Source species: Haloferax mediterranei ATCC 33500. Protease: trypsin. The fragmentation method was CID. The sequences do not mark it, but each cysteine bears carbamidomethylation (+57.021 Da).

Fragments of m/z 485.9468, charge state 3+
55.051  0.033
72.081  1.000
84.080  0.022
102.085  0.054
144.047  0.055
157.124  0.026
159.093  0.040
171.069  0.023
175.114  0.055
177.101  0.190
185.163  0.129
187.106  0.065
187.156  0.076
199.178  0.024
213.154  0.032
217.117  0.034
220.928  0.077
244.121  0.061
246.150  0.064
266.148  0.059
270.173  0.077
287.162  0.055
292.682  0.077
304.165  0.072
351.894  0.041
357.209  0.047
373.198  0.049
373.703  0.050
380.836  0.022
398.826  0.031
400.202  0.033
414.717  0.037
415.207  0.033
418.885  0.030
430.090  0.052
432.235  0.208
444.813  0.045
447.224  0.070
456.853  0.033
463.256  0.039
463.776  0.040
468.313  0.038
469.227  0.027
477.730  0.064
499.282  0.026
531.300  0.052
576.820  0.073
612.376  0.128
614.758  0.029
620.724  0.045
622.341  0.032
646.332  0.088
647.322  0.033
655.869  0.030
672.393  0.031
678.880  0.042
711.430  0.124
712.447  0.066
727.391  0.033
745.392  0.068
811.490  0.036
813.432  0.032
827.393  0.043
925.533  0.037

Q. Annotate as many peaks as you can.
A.
- 246.150: y2 +AR
- 432.235: y3 +W
- 531.300: y4 +V
- 646.332: y5 +D
- 745.392: y6 +V
- 373.198: y6++
- 622.341: y11++
- 678.880: y12++ +L
- 612.376: b6
- 711.430: b7 +V
- 925.533: b9 +VD
- 415.207: y3-NH3
- 727.391: y6-H2O
- 463.256: y8-H2O++
- 185.163: a2
- 357.209: LDK internal
- 72.081: imm. V
- 84.080: imm. K-NH3
- 159.093: imm. W

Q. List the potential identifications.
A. VLDKGVVVDVWAR
How sure: secure

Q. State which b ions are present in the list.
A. b6, b7 and b9.